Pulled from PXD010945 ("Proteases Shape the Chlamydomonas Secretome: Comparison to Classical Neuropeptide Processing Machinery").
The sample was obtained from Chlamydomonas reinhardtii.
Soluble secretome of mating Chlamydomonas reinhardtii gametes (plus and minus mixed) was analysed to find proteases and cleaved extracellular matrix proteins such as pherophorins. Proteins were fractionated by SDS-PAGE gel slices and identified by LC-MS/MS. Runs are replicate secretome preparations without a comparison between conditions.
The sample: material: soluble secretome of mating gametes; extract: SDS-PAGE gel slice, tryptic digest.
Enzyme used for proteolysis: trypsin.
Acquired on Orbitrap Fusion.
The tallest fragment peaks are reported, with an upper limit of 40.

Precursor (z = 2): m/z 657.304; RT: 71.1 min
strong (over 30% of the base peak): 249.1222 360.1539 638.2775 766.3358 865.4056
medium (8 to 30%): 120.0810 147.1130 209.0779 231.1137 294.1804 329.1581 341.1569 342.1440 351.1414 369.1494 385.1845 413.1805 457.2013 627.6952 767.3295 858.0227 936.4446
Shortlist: {"EFTAVGAGGDDFK": 0.99}
Modifications: none; Calculated mass: 1312.5935 Da; Intensity explained: 65%; Source protein: Uncharacterized protein (CHLRE_12g508300v5, A8IKA6); Protein positions: 82-94; Organism: Chlamydomonas reinhardtii; Observed mass: 1312.593 Da; Residues whose order the peaks leave open: E1-T3, G6-A7, G8-D11
Peaks accounted for: 120.08: immonium F, 147.11: y1, 249.12: a2, 294.18: y2, 360.15: b3-18, 638.28: y6, 766.34: y8, 865.41: y9, 936.44: y10